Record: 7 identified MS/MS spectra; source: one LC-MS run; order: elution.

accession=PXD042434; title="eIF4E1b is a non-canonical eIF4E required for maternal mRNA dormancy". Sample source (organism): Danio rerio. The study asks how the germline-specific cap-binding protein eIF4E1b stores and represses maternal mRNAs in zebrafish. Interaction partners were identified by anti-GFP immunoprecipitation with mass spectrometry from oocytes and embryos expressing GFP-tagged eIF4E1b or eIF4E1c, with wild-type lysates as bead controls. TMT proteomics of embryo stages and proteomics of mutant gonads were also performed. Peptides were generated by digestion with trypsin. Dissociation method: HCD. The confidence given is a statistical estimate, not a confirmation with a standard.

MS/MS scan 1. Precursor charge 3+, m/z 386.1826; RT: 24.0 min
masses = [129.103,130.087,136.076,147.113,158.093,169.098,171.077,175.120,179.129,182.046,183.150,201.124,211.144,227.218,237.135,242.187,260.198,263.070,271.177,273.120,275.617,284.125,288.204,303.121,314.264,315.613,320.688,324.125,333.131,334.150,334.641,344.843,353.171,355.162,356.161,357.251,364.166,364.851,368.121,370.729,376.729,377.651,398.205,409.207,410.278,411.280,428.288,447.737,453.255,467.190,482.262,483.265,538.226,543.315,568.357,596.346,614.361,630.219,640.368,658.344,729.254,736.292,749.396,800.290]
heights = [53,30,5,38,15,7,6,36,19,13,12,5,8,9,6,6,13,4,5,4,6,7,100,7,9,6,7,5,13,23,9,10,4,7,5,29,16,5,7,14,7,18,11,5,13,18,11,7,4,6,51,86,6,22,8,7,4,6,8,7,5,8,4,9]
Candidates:
1. DM(ox)VHDDAPLK (confidence 0.99)
Peak assignments:
147.113	y1
260.198	y2
357.251	y3
179.129	y3++
428.288	y4
543.315	y5
658.344	y6
398.205	y7++
447.737	y8++
263.070	b2
729.254	b6
800.290	b7
129.103	y1-H2O
130.087	y1-NH3
242.187	y2-H2O
410.278	y4-H2O
736.292	b7-CH4SO
364.851	precursor-CH4SO+++
284.125	DAP internal
368.121	HDD internal
467.190	VHDD internal

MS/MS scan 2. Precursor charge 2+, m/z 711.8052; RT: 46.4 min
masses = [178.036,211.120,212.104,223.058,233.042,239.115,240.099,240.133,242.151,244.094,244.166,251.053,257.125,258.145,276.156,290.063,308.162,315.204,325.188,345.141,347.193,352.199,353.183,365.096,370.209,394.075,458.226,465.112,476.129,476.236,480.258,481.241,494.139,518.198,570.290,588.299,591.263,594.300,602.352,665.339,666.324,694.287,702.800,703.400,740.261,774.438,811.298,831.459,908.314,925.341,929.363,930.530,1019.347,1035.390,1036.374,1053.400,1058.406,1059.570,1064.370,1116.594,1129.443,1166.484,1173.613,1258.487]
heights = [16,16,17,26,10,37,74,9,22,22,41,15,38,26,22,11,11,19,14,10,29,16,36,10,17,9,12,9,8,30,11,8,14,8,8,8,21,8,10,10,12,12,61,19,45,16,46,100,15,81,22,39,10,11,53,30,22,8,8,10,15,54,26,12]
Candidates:
1. QQLQNAC[+45.9877]DEAEK (confidence 0.90)
Peak assignments:
276.156	y2
347.193	y3
476.236	y4
591.263	y5
740.261	y6
811.298	y7
925.341	y8
1053.400	y9
1166.484	y10
257.125	b2
370.209	b3
258.145	y2-H2O
458.226	y4-H2O
908.314	y8-NH3
1035.390	y9-H2O
1036.374	y9-NH3
518.198	y9-H2O++
239.115	b2-H2O
240.099	b2-NH3
352.199	b3-H2O
353.183	b3-NH3
480.258	b4-H2O
481.241	b4-NH3
594.300	b5-H2O
665.339	b6-H2O
666.324	b6-NH3
929.363	b8-H2O
1058.406	b9-H2O
1129.443	b10-H2O
1258.487	b11-H2O
702.800	precursor-H2O++
242.151	QL internal
394.075	C[+45.9877]DE internal
465.112	AC[+45.9877]DE internal

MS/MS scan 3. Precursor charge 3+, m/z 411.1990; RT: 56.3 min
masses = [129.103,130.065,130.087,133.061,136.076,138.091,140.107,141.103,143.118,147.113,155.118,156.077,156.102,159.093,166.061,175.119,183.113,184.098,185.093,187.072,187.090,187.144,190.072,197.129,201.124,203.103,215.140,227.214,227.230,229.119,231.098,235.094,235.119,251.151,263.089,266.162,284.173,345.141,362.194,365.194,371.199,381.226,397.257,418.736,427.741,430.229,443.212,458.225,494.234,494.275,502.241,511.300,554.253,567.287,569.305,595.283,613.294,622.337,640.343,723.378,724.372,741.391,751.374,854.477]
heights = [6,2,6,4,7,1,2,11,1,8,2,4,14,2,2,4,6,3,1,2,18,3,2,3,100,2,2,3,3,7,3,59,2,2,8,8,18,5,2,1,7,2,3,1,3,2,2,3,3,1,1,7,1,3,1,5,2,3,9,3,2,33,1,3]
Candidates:
1. DIC[+45.9877]LTENIHK (confidence 0.90)
Peak assignments:
147.113	y1
284.173	y2
397.257	y3
511.300	y4
640.343	y5
741.391	y6
371.199	y6++
854.477	y7
427.741	y7++
502.241	y8++
229.119	b2
129.103	y1-H2O
130.087	y1-NH3
266.162	y2-H2O
494.275	y4-NH3
622.337	y5-H2O
723.378	y6-H2O
362.194	y6-H2O++
418.736	y7-H2O++
201.124	a2
187.144	LT-CO internal
197.129	LT-H2O internal
203.103	TE-CO internal
215.140	LT internal
231.098	TE internal
235.094	IC[+45.9877]-CO internal
251.151	IH internal
263.089	IC[+45.9877] internal
345.141	TEN internal
365.194	NIH internal
458.225	LTEN internal
494.234	ENIH internal

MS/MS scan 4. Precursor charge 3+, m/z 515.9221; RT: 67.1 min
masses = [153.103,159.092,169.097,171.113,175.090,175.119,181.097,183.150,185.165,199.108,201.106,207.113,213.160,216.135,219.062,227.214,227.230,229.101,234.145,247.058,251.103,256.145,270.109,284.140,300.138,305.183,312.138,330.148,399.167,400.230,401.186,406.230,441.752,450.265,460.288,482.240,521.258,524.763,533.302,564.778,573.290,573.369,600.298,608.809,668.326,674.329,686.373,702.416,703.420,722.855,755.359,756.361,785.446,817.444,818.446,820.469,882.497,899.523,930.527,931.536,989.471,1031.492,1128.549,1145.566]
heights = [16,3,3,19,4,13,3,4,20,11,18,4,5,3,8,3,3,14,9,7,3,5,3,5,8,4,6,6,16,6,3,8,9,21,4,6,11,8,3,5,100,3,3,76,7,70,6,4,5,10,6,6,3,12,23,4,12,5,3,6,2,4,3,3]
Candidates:
1. TPMAPC[+45.9877]PVFRPQR (confidence 0.90)
Peak assignments:
175.119	y1
400.230	y3
899.523	y7
450.265	y7++
524.763	y8++
1145.566	y9
573.290	y9++
608.809	y10++
674.329	y11++
722.855	y12++
482.240	y12+++
199.108	b2
330.148	b3
401.186	b4
686.373	y5-NH3
785.446	y6-NH3
882.497	y7-NH3
441.752	y7-NH3++
1031.492	y8-NH3
1128.549	y9-NH3
564.778	y9-NH3++
600.298	y10-NH3++
181.097	b2-H2O
312.138	b3-H2O
171.113	a2
169.097	AP internal
201.106	PM-CO internal
219.062	PC[+45.9877]-CO internal
229.101	PM internal
247.058	PC[+45.9877] internal
300.138	PMA internal
Another precursor seems to contribute: VLDELTLAR [z=2] - b2 213.160, y4 460.288, y5 573.369, y6 702.416, y7 817.444, y8 930.527

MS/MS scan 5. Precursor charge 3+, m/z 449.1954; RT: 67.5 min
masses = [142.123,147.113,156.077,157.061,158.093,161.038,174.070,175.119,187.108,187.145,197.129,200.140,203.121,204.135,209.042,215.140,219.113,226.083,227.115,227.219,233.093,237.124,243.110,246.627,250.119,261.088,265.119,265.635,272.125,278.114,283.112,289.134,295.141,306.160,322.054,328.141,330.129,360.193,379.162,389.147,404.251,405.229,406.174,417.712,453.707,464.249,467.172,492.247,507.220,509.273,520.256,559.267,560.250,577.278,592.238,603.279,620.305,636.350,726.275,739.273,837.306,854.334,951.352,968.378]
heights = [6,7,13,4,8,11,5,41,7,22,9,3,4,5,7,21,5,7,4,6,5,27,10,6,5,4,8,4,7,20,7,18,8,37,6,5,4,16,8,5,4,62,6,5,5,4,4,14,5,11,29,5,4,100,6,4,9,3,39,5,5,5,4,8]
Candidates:
1. ITYNQC[+45.9877]GDVMR (confidence 0.90)
Peak assignments:
175.119	y1
306.160	y2
405.229	y3
203.121	y3++
520.256	y4
577.278	y5
726.275	y6
854.334	y7
968.378	y8
215.140	b2
492.247	b4
620.305	b5
158.093	y1-NH3
289.134	y2-NH3
559.267	y5-H2O
560.250	y5-NH3
837.306	y7-NH3
951.352	y8-NH3
197.129	b2-H2O
360.193	b3-H2O
603.279	b5-NH3
187.145	a2
464.249	a4
237.124	TY-CO internal
243.110	NQ internal
250.119	YN-CO internal
265.119	TY internal
272.125	GDV internal
278.114	YN internal
322.054	C[+45.9877]GD internal
379.162	TYN internal
406.174	YNQ internal
507.220	TYNQ internal

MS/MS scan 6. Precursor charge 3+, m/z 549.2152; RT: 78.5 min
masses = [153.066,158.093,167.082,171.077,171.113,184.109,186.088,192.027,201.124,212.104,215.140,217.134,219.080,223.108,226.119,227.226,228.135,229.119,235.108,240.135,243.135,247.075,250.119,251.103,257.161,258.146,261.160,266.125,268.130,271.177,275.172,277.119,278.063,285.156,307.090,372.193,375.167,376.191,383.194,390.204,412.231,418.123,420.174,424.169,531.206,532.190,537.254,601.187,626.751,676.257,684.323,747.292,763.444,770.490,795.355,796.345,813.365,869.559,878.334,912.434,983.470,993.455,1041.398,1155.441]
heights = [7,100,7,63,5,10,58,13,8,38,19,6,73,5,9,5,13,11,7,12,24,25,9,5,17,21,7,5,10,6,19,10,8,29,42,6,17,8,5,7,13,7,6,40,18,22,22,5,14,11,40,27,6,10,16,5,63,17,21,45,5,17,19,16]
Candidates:
1. DMFPNYMAC[+45.9877]DHQK (confidence 0.90)
Peak assignments:
275.172	y2
412.231	y3
676.257	y5
747.292	y6
878.334	y7
1041.398	y8
1155.441	y9
626.751	y10++
247.075	b2
257.161	y2-H2O
258.146	y2-NH3
219.080	a2
375.167	PNY internal

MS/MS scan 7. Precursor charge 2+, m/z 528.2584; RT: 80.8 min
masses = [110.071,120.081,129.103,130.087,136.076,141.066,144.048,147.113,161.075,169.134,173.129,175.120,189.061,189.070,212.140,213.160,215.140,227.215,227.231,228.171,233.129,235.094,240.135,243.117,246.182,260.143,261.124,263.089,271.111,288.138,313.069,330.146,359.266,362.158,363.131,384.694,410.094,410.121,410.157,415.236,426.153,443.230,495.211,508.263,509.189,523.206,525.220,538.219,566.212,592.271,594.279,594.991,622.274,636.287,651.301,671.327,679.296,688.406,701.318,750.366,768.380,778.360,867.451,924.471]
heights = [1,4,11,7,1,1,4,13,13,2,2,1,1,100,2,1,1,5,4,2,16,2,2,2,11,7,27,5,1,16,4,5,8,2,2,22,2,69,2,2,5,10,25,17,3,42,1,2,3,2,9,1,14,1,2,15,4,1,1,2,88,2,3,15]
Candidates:
1. MGVPYC[+45.9877]IVK (confidence 0.90)
Peak assignments:
147.113	y1
246.182	y2
359.266	y3
508.263	y4
671.327	y5
768.380	y6
384.694	y6++
867.451	y7
924.471	y8
189.070	b2
288.138	b3
129.103	y1-H2O
130.087	y1-NH3
228.171	y2-H2O
161.075	a2
260.143	a3
213.160	IV internal
233.129	PY-CO internal
235.094	C[+45.9877]I-CO internal
261.124	PY internal
263.089	C[+45.9877]I internal
313.069	YC[+45.9877] internal
362.158	C[+45.9877]IV internal
410.121	PYC[+45.9877] internal
426.153	YC[+45.9877]I internal
509.189	VPYC[+45.9877] internal
523.206	PYC[+45.9877]I internal
525.220	YC[+45.9877]IV internal
622.274	PYC[+45.9877]IV internal
136.076	Imm-Y